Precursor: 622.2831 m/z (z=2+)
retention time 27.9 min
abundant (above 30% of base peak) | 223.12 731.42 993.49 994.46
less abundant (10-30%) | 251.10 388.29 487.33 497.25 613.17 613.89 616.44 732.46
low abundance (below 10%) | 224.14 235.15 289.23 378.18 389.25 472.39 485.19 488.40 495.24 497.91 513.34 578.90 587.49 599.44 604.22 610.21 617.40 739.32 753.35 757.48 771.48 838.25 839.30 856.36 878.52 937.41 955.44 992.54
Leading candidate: SYN(deam)FDEVVNR
Match confidence: very strong
Modified residues: deamidation on N3; Explained intensity: 84%; Cleavages seen: 8 of 9; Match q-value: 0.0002; Protein match: cysteine-S-conjugate beta-lyase (B2M23_08260, A0AAC9W309); Protein positions: 2-11; Taxon: Eubacterium limosum; Stretches of unproven order: N9-R10
Fragment annotation:
* 289.23 = y_2+
* 388.29 = y_3+
* 487.33 = y_4+
* 616.44 = y_5+
* 731.42 = y_6+
* 878.52 = y_7+
* 993.49 = y_8+
* 497.25 = y_8++
* 578.90 = y_9++
* 251.10 = b_2+
* 513.34 = b_4+
* 856.36 = b_7+
* 955.44 = b_8+
* 599.44 = y_5-NH3+
* 495.24 = b_4-H2O+
* 610.21 = b_5-H2O+
* 739.32 = b_6-H2O+
* 937.41 = b_8-H2O+
* 223.12 = a_2+
* 485.19 = a_4+
* 613.17 = precursor-H2O++
* 389.25 = y_3+ 13C
* 488.40 = y_4+ 13C
* 617.40 = y_5+ 13C
* 732.46 = y_6+ 13C
* 994.46 = y_8+ 13C

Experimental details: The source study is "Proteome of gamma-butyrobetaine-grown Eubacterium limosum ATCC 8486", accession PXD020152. Organism of origin: Eubacterium limosum. Conditions of this sample: strain: ATCC 8486; genome: CP019962.1; material: cells; treatment: gamma-butyrobetaine as growth substrate; dose: 50 mM; medium: defined anaerobic low salt medium. Enzyme used for proteolysis: trypsin. Data acquired on Orbitrap Fusion. Low-resolution MS/MS; allow 0.5 m/z on fragment masses.